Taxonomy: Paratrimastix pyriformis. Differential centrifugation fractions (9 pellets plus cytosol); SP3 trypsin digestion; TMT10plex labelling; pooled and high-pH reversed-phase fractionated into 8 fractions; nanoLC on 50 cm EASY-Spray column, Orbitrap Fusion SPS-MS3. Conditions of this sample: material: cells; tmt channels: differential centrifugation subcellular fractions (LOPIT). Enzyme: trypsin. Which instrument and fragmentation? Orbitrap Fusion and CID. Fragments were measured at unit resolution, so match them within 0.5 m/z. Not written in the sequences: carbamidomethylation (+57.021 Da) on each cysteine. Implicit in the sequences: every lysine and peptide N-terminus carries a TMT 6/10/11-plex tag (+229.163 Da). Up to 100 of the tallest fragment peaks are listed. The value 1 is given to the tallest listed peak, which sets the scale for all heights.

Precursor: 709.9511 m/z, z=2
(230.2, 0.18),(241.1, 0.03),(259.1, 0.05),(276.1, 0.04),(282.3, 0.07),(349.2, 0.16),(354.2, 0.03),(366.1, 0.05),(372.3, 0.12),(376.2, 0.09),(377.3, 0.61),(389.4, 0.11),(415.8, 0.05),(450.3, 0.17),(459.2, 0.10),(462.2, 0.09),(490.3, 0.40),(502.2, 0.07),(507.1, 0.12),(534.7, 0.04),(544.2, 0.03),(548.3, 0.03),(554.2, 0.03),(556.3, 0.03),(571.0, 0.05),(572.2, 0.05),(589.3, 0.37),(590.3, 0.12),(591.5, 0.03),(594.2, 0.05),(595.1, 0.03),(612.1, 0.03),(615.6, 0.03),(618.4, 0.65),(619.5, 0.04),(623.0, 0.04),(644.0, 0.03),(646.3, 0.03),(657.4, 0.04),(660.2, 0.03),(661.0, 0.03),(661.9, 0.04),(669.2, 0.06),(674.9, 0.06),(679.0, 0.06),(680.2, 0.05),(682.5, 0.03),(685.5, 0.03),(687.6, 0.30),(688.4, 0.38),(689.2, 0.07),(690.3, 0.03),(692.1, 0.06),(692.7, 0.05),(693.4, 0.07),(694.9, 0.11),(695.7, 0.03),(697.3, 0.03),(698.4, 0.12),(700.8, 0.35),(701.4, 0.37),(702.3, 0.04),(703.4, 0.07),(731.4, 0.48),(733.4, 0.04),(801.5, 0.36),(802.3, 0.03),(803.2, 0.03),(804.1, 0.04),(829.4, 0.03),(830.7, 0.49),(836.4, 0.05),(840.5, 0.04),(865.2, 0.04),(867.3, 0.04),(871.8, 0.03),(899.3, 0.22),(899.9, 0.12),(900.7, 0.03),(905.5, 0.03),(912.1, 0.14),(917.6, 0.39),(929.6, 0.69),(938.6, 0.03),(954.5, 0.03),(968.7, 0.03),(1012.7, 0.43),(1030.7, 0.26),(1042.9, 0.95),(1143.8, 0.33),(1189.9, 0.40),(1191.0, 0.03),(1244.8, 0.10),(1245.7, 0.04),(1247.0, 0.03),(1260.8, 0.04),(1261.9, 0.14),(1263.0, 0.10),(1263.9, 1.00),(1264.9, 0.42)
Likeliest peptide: FLQLVSIITR - secure
Modifications: only the fixed ones
Mass error: +1.2 ppm
Matched intensity: 56%
Bonds covered: 9 of 9
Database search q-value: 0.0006
From protein: E3 ubiquitin-protein ligase HERC2 (PAPYR_6903, A0ABQ8UH86)
Location: 3227-3236
Observed mass: 1417.888 Da
Cleavage: one end was not made by the enzyme
Order not fixed by the main ion series: none
Fragment ions:
- y2, 276.1
- y3, 389.4
- y4, 502.2
- y5, 589.3
- y6, 688.4
- y7, 801.5
- y8, 929.6
- y9, 1042.9
- b1, 377.3
- b2, 490.3
- b3, 618.4
- b4, 731.4
- b5, 830.7
- b6, 917.6
- b7, 1030.7
- b8, 1143.8
- b9, 1244.8
- y2-NH3, 259.1
- y3-NH3, 372.3
- b7-H2O, 1012.7
- a1, 349.2
- a2, 462.2
- a4, 703.4
- prec-H2O^2, 701.4
- b3 iso1, 619.5
- y6 iso1, 689.2
- y7 iso1, 802.3
- b9 iso1, 1245.7